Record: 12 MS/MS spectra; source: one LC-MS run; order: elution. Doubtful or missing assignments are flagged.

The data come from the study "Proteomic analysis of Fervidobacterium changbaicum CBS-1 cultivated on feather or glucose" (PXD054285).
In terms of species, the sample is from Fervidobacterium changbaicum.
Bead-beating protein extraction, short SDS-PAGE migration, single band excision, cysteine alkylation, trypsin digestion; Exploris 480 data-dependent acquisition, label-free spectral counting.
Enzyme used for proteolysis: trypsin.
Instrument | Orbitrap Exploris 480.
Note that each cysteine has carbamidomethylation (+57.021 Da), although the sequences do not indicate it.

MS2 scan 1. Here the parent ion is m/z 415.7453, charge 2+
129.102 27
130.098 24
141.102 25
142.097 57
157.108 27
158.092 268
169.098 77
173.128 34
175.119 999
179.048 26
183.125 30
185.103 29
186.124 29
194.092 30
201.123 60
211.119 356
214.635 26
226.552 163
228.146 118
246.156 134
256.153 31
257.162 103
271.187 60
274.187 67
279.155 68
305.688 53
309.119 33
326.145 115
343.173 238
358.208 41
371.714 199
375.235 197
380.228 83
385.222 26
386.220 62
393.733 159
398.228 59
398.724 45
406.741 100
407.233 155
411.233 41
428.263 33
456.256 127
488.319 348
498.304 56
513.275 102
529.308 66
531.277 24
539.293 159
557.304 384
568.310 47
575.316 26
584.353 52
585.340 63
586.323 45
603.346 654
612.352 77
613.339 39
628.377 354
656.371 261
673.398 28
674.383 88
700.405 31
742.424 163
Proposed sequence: ARDITVR - confident
Mods: none | Formula: C34H63N13O11 | Observed mass: 829.476 Da
Labelled peaks:
129.102 27 unknown
130.098 24 unknown
141.102 25 unknown
142.097 57 unknown
157.108 27 y1-H2O
158.092 268 y1-NH3
169.098 77 unknown
173.128 34 internal TV-CO
175.119 999 y1
179.048 26 unknown
183.125 30 unknown
185.103 29 unknown
186.124 29 unknown
194.092 30 unknown
201.123 60 internal TV
211.119 356 b2-NH3
214.635 26 unknown
226.552 163 unknown
228.146 118 b2
246.156 134 unknown
256.153 31 unknown
257.162 103 y2-NH3
271.187 60 unknown
274.187 67 y2
279.155 68 b5(2+)
305.688 53 unknown
309.119 33 unknown
326.145 115 b3-NH3
343.173 238 b3
358.208 41 y3-NH3
371.714 199 y6-NH3(2+)
375.235 197 y3
380.228 83 y6(2+)
385.222 26 internal RDI
386.220 62 unknown
393.733 159 unknown
398.228 59 unknown
398.724 45 unknown
406.741 100 prec-H2O(2+)
407.233 155 prec-NH3(2+)
411.233 41 unknown
428.263 33 a4
456.256 127 b4
488.319 348 y4
498.304 56 unknown
513.275 102 unknown
529.308 66 a5
531.277 24 unknown
539.293 159 b5-H2O
557.304 384 b5
568.310 47 unknown
575.316 26 unknown
584.353 52 unknown
585.340 63 y5-H2O
586.323 45 y5-NH3
603.346 654 y5
612.352 77 unknown
613.339 39 unknown
628.377 354 a6
656.371 261 b6
673.398 28 unknown
674.383 88 unknown
700.405 31 unknown
742.424 163 y6-NH3

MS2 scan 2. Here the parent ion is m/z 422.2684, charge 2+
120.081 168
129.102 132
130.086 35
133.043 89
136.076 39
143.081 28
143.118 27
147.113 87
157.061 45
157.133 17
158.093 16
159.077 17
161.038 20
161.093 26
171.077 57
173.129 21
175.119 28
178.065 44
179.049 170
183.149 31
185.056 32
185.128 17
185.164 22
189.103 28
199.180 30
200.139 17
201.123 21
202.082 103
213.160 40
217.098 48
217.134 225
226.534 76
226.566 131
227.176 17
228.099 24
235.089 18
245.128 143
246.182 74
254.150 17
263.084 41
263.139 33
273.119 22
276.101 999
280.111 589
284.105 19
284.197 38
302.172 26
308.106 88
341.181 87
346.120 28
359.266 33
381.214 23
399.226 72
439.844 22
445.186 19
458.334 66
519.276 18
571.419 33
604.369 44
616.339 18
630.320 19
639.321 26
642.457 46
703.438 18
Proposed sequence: SNAIVIVK - leaning or SNAIVLVK - doubtful
The I/L forms fit the peaks equally well.
Observed mass: 842.522 Da
Labelled peaks (first sequence):
120.081 168 unknown
129.102 132 y1-H2O
130.086 35 y1-NH3
133.043 89 unknown
136.076 39 unknown
143.081 28 unknown
143.118 27 unknown
147.113 87 y1
157.061 45 unknown
157.133 17 unknown
158.093 16 unknown
159.077 17 unknown
161.038 20 unknown
161.093 26 unknown
171.077 57 unknown
173.129 21 unknown
175.119 28 unknown
178.065 44 unknown
179.049 170 unknown
183.149 31 unknown
185.056 32 b2-NH3
185.128 17 unknown
185.164 22 unknown
189.103 28 unknown
199.180 30 unknown
200.139 17 unknown
201.123 21 unknown
202.082 103 b2
213.160 40 unknown
217.098 48 unknown
217.134 225 unknown
226.534 76 unknown
226.566 131 unknown
227.176 17 unknown
228.099 24 unknown
235.089 18 unknown
245.128 143 unknown
246.182 74 y2
254.150 17 unknown
263.084 41 unknown
263.139 33 unknown
273.119 22 b3
276.101 999 unknown
280.111 589 unknown
284.105 19 unknown
284.197 38 unknown
302.172 26 unknown
308.106 88 unknown
341.181 87 unknown
346.120 28 unknown
359.266 33 y3
381.214 23 unknown
399.226 72 unknown
439.844 22 unknown
445.186 19 unknown
458.334 66 y4
519.276 18 unknown
571.419 33 y5
604.369 44 unknown
616.339 18 unknown
630.320 19 unknown
639.321 26 unknown
642.457 46 y6
703.438 18 unknown

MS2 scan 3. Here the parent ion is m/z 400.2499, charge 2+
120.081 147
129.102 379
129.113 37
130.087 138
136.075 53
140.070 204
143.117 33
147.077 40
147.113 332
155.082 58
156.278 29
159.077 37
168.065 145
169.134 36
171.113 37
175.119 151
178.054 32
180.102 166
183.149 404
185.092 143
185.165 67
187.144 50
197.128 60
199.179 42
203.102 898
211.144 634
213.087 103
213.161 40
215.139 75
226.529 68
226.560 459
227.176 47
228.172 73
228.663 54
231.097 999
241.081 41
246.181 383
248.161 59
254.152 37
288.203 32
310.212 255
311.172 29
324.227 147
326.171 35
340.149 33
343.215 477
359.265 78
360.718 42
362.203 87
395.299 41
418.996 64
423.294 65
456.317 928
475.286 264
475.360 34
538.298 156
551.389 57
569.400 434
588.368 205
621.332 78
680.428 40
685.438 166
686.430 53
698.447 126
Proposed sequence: TEIPLVK - confident
Mods: none | Formula: C37H66N8O11 | Observed mass: 798.485 Da
Labelled peaks:
120.081 147 unknown
129.102 379 y1-H2O
129.113 37 unknown
130.087 138 y1-NH3
136.075 53 unknown
140.070 204 unknown
143.117 33 unknown
147.077 40 unknown
147.113 332 y1
155.082 58 unknown
156.278 29 unknown
159.077 37 unknown
168.065 145 unknown
169.134 36 unknown
171.113 37 unknown
175.119 151 unknown
178.054 32 unknown
180.102 166 unknown
183.149 404 internal IP-CO
185.092 143 unknown
185.165 67 internal LV-CO
187.144 50 unknown
197.128 60 unknown
199.179 42 unknown
203.102 898 a2
211.144 634 internal IP
213.087 103 b2-H2O
213.161 40 internal LV
215.139 75 unknown
226.529 68 unknown
226.560 459 unknown
227.176 47 unknown
228.172 73 y2-H2O
228.663 54 y4(2+)
231.097 999 b2
241.081 41 unknown
246.181 383 y2
248.161 59 unknown
254.152 37 unknown
288.203 32 unknown
310.212 255 internal PLV
311.172 29 unknown
324.227 147 internal IPL
326.171 35 b3-H2O
340.149 33 unknown
343.215 477 unknown
359.265 78 y3
360.718 42 unknown
362.203 87 unknown
395.299 41 unknown
418.996 64 unknown
423.294 65 internal IPLV
456.317 928 y4
475.286 264 unknown
475.360 34 unknown
538.298 156 unknown
551.389 57 unknown
569.400 434 y5
588.368 205 unknown
621.332 78 unknown
680.428 40 y6-H2O
685.438 166 unknown
686.430 53 unknown
698.447 126 y6

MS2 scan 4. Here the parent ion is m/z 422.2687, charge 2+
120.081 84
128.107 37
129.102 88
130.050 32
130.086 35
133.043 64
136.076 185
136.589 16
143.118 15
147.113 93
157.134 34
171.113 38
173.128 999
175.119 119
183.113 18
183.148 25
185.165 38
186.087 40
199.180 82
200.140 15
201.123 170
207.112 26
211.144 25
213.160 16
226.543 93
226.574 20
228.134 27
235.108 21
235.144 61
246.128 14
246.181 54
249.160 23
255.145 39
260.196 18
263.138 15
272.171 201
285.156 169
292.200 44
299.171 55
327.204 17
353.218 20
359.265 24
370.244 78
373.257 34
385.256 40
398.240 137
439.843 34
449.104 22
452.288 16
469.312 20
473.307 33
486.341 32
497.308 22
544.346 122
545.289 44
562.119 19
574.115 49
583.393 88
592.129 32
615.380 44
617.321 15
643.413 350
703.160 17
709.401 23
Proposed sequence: SIVANLVK - confident
Mods: none | Formula: C38H70N10O11 | Observed mass: 842.523 Da
Labelled peaks:
120.081 84 unknown
128.107 37 unknown
129.102 88 y1-H2O
130.050 32 unknown
130.086 35 y1-NH3
133.043 64 unknown
136.076 185 unknown
136.589 16 unknown
143.118 15 internal VA-CO
147.113 93 y1
157.134 34 unknown
171.113 38 internal VA
173.128 999 a2
175.119 119 unknown
183.113 18 b2-H2O
183.148 25 unknown
185.165 38 internal IV-CO
186.087 40 internal AN
199.180 82 unknown
200.140 15 internal NL-CO
201.123 170 b2
207.112 26 unknown
211.144 25 unknown
213.160 16 internal IV
226.543 93 unknown
226.574 20 unknown
228.134 27 internal NL
235.108 21 unknown
235.144 61 unknown
246.128 14 unknown
246.181 54 y2
249.160 23 unknown
255.145 39 unknown
260.196 18 unknown
263.138 15 unknown
272.171 201 unknown
285.156 169 internal VAN
292.200 44 unknown
299.171 55 internal ANL
327.204 17 internal NLV
353.218 20 b4-H2O
359.265 24 y3
370.244 78 unknown
373.257 34 unknown
385.256 40 unknown
398.240 137 internal IVAN
439.843 34 unknown
449.104 22 unknown
452.288 16 unknown
469.312 20 unknown
473.307 33 y4
486.341 32 unknown
497.308 22 unknown
544.346 122 y5
545.289 44 unknown
562.119 19 unknown
574.115 49 unknown
583.393 88 unknown
592.129 32 unknown
615.380 44 unknown
617.321 15 unknown
643.413 350 y6
703.160 17 unknown
709.401 23 unknown

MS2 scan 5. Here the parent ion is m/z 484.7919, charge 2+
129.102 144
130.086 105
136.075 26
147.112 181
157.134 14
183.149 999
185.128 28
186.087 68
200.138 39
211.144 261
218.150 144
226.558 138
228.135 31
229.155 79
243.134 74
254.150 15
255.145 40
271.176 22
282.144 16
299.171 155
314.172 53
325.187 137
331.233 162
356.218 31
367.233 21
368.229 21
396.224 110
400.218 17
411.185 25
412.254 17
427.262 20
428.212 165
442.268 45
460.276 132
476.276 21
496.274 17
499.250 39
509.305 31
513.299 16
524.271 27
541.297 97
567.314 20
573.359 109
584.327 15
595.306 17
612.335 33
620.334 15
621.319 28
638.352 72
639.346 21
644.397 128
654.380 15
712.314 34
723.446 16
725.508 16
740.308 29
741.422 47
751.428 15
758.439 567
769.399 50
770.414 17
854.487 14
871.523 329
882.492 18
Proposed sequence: PLNAIELAK - confident
Mods: none | Formula: C44H77N11O13 | Observed mass: 967.569 Da
Labelled peaks:
129.102 144 y1-H2O
130.086 105 y1-NH3
136.075 26 unknown
147.112 181 y1
157.134 14 internal AI-CO
183.149 999 a2
185.128 28 internal AI
186.087 68 internal NA
200.138 39 y2-H2O
211.144 261 b2
218.150 144 y2
226.558 138 unknown
228.135 31 internal LN
229.155 79 unknown
243.134 74 internal IE
254.150 15 unknown
255.145 40 unknown
271.176 22 unknown
282.144 16 unknown
299.171 155 internal LNA
314.172 53 internal AIE
325.187 137 b3
331.233 162 y3
356.218 31 internal IEL
367.233 21 unknown
368.229 21 a4
396.224 110 b4
400.218 17 unknown
411.185 25 unknown
412.254 17 internal LNAI
427.262 20 y8-H2O(2+)
428.212 165 internal NAIE
442.268 45 y4-H2O
460.276 132 y4
476.276 21 prec-NH3(2+)
496.274 17 unknown
499.250 39 unknown
509.305 31 b5
513.299 16 unknown
524.271 27 unknown
541.297 97 unknown
567.314 20 unknown
573.359 109 y5
584.327 15 unknown
595.306 17 unknown
612.335 33 unknown
620.334 15 b6-H2O
621.319 28 b6-NH3
638.352 72 b6
639.346 21 unknown
644.397 128 y6
654.380 15 unknown
712.314 34 unknown
723.446 16 unknown
725.508 16 unknown
740.308 29 unknown
741.422 47 unknown
751.428 15 b7
758.439 567 y7
769.399 50 unknown
770.414 17 unknown
854.487 14 unknown
871.523 329 y8
882.492 18 unknown

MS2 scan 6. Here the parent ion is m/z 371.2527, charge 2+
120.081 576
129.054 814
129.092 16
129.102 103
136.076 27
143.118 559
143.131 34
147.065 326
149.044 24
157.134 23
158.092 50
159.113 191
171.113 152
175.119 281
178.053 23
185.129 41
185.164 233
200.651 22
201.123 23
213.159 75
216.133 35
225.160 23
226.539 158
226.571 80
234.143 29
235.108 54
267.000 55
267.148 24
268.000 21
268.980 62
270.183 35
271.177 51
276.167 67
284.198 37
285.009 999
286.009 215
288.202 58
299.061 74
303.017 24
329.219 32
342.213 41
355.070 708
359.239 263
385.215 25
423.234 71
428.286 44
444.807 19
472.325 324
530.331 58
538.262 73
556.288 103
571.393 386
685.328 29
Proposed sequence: GLILLGR - tentative
Observed mass: 740.491 Da
Labelled peaks:
120.081 576 unknown
129.054 814 unknown
129.092 16 unknown
129.102 103 unknown
136.076 27 unknown
143.118 559 a2
143.131 34 unknown
147.065 326 unknown
149.044 24 unknown
157.134 23 unknown
158.092 50 y1-NH3
159.113 191 unknown
171.113 152 b2
175.119 281 y1
178.053 23 unknown
185.129 41 unknown
185.164 233 unknown
200.651 22 unknown
201.123 23 unknown
213.159 75 unknown
216.133 35 unknown
225.160 23 unknown
226.539 158 unknown
226.571 80 unknown
234.143 29 unknown
235.108 54 unknown
267.000 55 unknown
267.148 24 unknown
268.000 21 unknown
268.980 62 unknown
270.183 35 unknown
271.177 51 unknown
276.167 67 unknown
284.198 37 b3
285.009 999 unknown
286.009 215 unknown
288.202 58 unknown
299.061 74 unknown
303.017 24 unknown
329.219 32 unknown
342.213 41 unknown
355.070 708 unknown
359.239 263 unknown
385.215 25 unknown
423.234 71 unknown
428.286 44 unknown
444.807 19 unknown
472.325 324 unknown
530.331 58 unknown
538.262 73 unknown
556.288 103 unknown
571.393 386 y5
685.328 29 unknown
Further peaks fit a co-eluting peptide: SKIVFDFTR/3 at m/z 371.54, with b2 = 216.133, y2 = 276.167, b3 = 329.219, y3 = 423.234, b4 = 428.286, y4 = 538.262, y5 = 685.328

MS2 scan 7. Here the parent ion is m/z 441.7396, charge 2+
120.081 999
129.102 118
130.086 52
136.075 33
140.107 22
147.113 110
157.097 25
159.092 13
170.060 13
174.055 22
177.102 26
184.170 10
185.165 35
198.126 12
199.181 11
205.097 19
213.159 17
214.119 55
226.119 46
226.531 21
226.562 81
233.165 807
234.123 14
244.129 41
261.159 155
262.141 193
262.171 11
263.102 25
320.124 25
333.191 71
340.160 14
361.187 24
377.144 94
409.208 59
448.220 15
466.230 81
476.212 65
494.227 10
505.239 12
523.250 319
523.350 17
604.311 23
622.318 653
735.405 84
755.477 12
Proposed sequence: FIVGGFDK - confident
Mods: none | Formula: C43H63N9O11 | Observed mass: 881.465 Da
Labelled peaks:
120.081 999 Imm-F
129.102 118 y1-H2O
130.086 52 y1-NH3
136.075 33 unknown
140.107 22 unknown
147.113 110 y1
157.097 25 internal VG
159.092 13 unknown
170.060 13 unknown
174.055 22 unknown
177.102 26 internal GF-CO
184.170 10 unknown
185.165 35 internal IV-CO
198.126 12 unknown
199.181 11 unknown
205.097 19 internal GF
213.159 17 internal IV
214.119 55 internal VGG
226.119 46 unknown
226.531 21 unknown
226.562 81 unknown
233.165 807 a2
234.123 14 unknown
244.129 41 y2-H2O
261.159 155 b2
262.141 193 y2
262.171 11 unknown
263.102 25 internal FD
320.124 25 internal GFD
333.191 71 unknown
340.160 14 unknown
361.187 24 internal VGGF
377.144 94 internal GGFD
409.208 59 y3
448.220 15 y4-H2O
466.230 81 y4
476.212 65 unknown
494.227 10 unknown
505.239 12 y5-H2O
523.250 319 y5
523.350 17 unknown
604.311 23 y6-H2O
622.318 653 y6
735.405 84 y7
755.477 12 unknown

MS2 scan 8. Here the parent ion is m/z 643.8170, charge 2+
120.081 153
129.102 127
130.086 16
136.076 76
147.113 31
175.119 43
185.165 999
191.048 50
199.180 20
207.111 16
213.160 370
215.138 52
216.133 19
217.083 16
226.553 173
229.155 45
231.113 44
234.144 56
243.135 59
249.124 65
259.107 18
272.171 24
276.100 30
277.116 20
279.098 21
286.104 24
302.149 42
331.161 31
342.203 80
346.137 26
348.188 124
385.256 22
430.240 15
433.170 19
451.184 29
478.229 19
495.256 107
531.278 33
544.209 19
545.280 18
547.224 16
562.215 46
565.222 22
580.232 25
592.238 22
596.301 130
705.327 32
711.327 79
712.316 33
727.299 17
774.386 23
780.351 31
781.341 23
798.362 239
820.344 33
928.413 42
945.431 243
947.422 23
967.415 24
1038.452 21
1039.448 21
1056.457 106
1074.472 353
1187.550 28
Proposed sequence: VIEFSDTFNSK - confident
Mods: none | Formula: C58H87N13O20 | Observed mass: 1285.619 Da
Labelled peaks:
120.081 153 Imm-F
129.102 127 y1-H2O
130.086 16 y1-NH3
136.076 76 unknown
147.113 31 y1
175.119 43 unknown
185.165 999 a2
191.048 50 unknown
199.180 20 unknown
207.111 16 unknown
213.160 370 b2
215.138 52 internal IE-CO
216.133 19 y2-H2O
217.083 16 internal DT
226.553 173 unknown
229.155 45 unknown
231.113 44 internal TF-H2O
234.144 56 y2
243.135 59 internal IE
249.124 65 internal TF
259.107 18 internal EF-H2O
272.171 24 unknown
276.100 30 unknown
277.116 20 internal EF
279.098 21 unknown
286.104 24 unknown
302.149 42 unknown
331.161 31 y3-NH3
342.203 80 b3
346.137 26 unknown
348.188 124 y3
385.256 22 unknown
430.240 15 unknown
433.170 19 unknown
451.184 29 internal FSDT
478.229 19 y4-NH3
495.256 107 y4
531.278 33 unknown
544.209 19 unknown
545.280 18 unknown
547.224 16 unknown
562.215 46 unknown
565.222 22 unknown
580.232 25 unknown
592.238 22 unknown
596.301 130 y5
705.327 32 unknown
711.327 79 y6
712.316 33 unknown
727.299 17 unknown
774.386 23 unknown
780.351 31 y7-H2O
781.341 23 y7-NH3
798.362 239 y7
820.344 33 unknown
928.413 42 unknown
945.431 243 y8
947.422 23 unknown
967.415 24 unknown
1038.452 21 unknown
1039.448 21 unknown
1056.457 106 y9-H2O
1074.472 353 y9
1187.550 28 y10

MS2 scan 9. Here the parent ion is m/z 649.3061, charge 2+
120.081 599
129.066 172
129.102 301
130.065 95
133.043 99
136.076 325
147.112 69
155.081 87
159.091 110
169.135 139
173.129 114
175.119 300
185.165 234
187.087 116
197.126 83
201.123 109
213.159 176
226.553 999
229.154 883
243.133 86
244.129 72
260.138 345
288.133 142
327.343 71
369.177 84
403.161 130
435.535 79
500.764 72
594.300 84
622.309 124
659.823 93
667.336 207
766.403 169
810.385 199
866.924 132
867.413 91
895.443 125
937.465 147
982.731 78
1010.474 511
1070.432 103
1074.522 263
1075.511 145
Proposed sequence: TWDEVLEYSR - confident
Mods: none | Formula: C58H84N14O20 | Observed mass: 1296.598 Da
Labelled peaks:
120.081 599 unknown
129.066 172 unknown
129.102 301 unknown
130.065 95 unknown
133.043 99 unknown
136.076 325 Imm-Y
147.112 69 unknown
155.081 87 unknown
159.091 110 Imm-W
169.135 139 unknown
173.129 114 unknown
175.119 300 y1
185.165 234 unknown
187.087 116 unknown
197.126 83 unknown
201.123 109 unknown
213.159 176 unknown
226.553 999 unknown
229.154 883 unknown
243.133 86 unknown
244.129 72 unknown
260.138 345 a2
288.133 142 b2
327.343 71 unknown
369.177 84 unknown
403.161 130 b3
435.535 79 unknown
500.764 72 unknown
594.300 84 unknown
622.309 124 unknown
659.823 93 unknown
667.336 207 y5
766.403 169 y6
810.385 199 unknown
866.924 132 unknown
867.413 91 unknown
895.443 125 y7
937.465 147 unknown
982.731 78 unknown
1010.474 511 y8
1070.432 103 unknown
1074.522 263 unknown
1075.511 145 unknown

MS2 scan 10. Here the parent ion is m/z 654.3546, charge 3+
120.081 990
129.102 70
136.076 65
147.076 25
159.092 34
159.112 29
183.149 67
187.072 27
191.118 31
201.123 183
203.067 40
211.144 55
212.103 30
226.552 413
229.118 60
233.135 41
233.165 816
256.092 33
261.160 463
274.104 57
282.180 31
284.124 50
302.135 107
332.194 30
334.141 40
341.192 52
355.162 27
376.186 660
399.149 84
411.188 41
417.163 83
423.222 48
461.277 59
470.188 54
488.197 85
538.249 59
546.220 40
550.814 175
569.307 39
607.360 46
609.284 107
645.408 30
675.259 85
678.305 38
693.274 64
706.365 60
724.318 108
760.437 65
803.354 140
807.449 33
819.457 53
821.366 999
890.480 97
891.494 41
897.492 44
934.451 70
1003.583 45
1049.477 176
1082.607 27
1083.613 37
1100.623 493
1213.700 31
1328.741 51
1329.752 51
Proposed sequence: LFADSVDIPIALHLDHGK - confident
Mods: none | Formula: C90H141N23O26 | Observed mass: 1960.042 Da
Labelled peaks:
120.081 990 Imm-F
129.102 70 y1-H2O
136.076 65 unknown
147.076 25 unknown
159.092 34 unknown
159.112 29 unknown
183.149 67 internal IP-CO
187.072 27 internal AD
191.118 31 unknown
201.123 183 internal DI-CO
203.067 40 internal DS
211.144 55 internal IP
212.103 30 unknown
226.552 413 unknown
229.118 60 internal DI
233.135 41 unknown
233.165 816 a2
256.092 33 internal ADS-H2O
261.160 463 b2
274.104 57 internal ADS
282.180 31 internal PIA
284.124 50 internal DSV-H2O
302.135 107 internal DSV
332.194 30 b3
334.141 40 internal FAD
341.192 52 y3
355.162 27 unknown
376.186 660 unknown
399.149 84 unknown
411.188 41 unknown
417.163 83 internal DSVD
423.222 48 unknown
461.277 59 unknown
470.188 54 unknown
488.197 85 unknown
538.249 59 unknown
546.220 40 unknown
550.814 175 y10(2+)
569.307 39 y5
607.360 46 y11(2+)
609.284 107 unknown
645.408 30 internal PIALHL
675.259 85 unknown
678.305 38 unknown
693.274 64 unknown
706.365 60 y6
724.318 108 unknown
760.437 65 unknown
803.354 140 unknown
807.449 33 unknown
819.457 53 y7
821.366 999 unknown
890.480 97 y8
891.494 41 unknown
897.492 44 unknown
934.451 70 unknown
1003.583 45 y9
1049.477 176 unknown
1082.607 27 y10-H2O
1083.613 37 y10-NH3
1100.623 493 y10
1213.700 31 y11
1328.741 51 y12
1329.752 51 y12+i

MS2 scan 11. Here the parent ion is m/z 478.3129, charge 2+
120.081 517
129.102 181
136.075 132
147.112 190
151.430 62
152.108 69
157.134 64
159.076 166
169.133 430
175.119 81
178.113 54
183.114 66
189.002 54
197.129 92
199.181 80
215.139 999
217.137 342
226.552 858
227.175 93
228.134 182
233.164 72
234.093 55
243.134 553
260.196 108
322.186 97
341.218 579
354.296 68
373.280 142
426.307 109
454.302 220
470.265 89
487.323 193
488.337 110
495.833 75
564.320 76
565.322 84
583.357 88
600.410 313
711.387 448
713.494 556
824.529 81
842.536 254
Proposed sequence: LEIINLIK - confident
Mods: none | Formula: C45H82N10O12 | Observed mass: 954.611 Da
Labelled peaks:
120.081 517 unknown
129.102 181 y1-H2O
136.075 132 unknown
147.112 190 y1
151.430 62 unknown
152.108 69 unknown
157.134 64 unknown
159.076 166 unknown
169.133 430 unknown
175.119 81 unknown
178.113 54 unknown
183.114 66 unknown
189.002 54 unknown
197.129 92 unknown
199.181 80 unknown
215.139 999 a2
217.137 342 unknown
226.552 858 unknown
227.175 93 unknown
228.134 182 unknown
233.164 72 unknown
234.093 55 unknown
243.134 553 b2
260.196 108 y2
322.186 97 unknown
341.218 579 internal IIN
354.296 68 unknown
373.280 142 y3
426.307 109 unknown
454.302 220 internal IINL
470.265 89 unknown
487.323 193 y4
488.337 110 unknown
495.833 75 unknown
564.320 76 unknown
565.322 84 unknown
583.357 88 unknown
600.410 313 y5
711.387 448 unknown
713.494 556 y6
824.529 81 y7-H2O
842.536 254 y7

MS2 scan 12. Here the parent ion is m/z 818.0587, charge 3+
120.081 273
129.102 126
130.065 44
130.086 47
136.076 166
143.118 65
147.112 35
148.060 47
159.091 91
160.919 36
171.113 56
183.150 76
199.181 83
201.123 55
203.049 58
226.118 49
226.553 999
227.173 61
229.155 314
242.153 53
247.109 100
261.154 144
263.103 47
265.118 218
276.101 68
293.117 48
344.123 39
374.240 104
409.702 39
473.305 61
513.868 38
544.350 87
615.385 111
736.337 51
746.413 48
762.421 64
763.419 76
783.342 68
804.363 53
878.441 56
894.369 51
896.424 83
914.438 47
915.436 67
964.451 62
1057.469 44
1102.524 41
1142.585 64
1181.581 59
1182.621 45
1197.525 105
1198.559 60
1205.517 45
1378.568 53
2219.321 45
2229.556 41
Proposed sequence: EYSGINHLWDFDNVM[Oxidation]AAVLNK - fairly confident
Mods: oxidation on M15 | Formula: C110H162N28O34S | Observed mass: 2451.154 Da
Labelled peaks:
120.081 273 Imm-F
129.102 126 y1-H2O
130.065 44 unknown
130.086 47 y1-NH3
136.076 166 Imm-Y
143.118 65 unknown
147.112 35 y1
148.060 47 unknown
159.091 91 Imm-W
160.919 36 unknown
171.113 56 unknown
183.150 76 unknown
199.181 83 unknown
201.123 55 unknown
203.049 58 unknown
226.118 49 unknown
226.553 999 unknown
227.173 61 unknown
229.155 314 unknown
242.153 53 internal AAV
247.109 100 unknown
261.154 144 y2
263.103 47 unknown
265.118 218 a2
276.101 68 unknown
293.117 48 b2
344.123 39 unknown
374.240 104 y3
409.702 39 unknown
473.305 61 y4
513.868 38 unknown
544.350 87 y5
615.385 111 y6
736.337 51 unknown
746.413 48 unknown
762.421 64 y7
763.419 76 unknown
783.342 68 b7-H2O
804.363 53 unknown
878.441 56 unknown
894.369 51 unknown
896.424 83 b8-H2O
914.438 47 b8
915.436 67 unknown
964.451 62 unknown
1057.469 44 unknown
1102.524 41 unknown
1142.585 64 unknown
1181.581 59 unknown
1182.621 45 unknown
1197.525 105 b10-H2O
1198.559 60 unknown
1205.517 45 unknown
1378.568 53 unknown
2219.321 45 unknown
2229.556 41 unknown